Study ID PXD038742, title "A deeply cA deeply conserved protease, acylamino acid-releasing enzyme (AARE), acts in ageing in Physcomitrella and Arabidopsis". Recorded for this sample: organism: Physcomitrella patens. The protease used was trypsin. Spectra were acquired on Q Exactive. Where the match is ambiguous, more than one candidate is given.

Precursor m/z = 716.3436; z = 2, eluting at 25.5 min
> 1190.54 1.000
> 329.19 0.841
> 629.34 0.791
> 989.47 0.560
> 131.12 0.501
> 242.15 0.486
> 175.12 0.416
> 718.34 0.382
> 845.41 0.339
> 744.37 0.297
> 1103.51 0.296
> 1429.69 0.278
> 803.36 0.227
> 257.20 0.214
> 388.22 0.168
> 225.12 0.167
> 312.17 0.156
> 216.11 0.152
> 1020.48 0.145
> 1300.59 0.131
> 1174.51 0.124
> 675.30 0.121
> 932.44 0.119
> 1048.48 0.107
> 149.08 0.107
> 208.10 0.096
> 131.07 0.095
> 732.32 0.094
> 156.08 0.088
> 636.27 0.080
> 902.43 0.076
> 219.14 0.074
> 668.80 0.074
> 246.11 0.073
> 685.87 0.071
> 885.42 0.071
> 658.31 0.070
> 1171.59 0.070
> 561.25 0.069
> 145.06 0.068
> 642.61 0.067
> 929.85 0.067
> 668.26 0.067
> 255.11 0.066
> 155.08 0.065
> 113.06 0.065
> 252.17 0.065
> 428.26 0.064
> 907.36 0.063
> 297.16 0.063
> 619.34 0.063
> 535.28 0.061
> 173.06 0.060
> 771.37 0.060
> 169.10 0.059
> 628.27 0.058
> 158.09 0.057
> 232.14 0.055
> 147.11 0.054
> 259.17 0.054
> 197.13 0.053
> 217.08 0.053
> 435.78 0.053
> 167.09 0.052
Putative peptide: LQSNGSTDGGSVPGR
Probability: 99%
Runners-up: -
Molecular formula: C56H94N20O24
Intensity explained: 57%
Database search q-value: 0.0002
Protein: RNA cytidine acetyltransferase (LOC112282739, A0A2K1KKE7)
Observed mass: 1430.673 Da
Identified fragments:
internal-GS: 145.06
internal-PG: 155.08
y1-NH3: 158.09
internal-DG: 173.06
y1: 175.12
internal-VP: 197.13
internal-TD: 217.08
b2-NH3: 225.12
y2: 232.14
b2: 242.15
internal-GST: 246.11
y3-NH3: 312.17
y3: 329.19
y4: 428.26
y7: 629.34
y8: 744.37
y9: 845.41
y10: 932.44
y11: 989.47
b12: 1103.51
y13: 1190.54
y14-H2O: 1300.59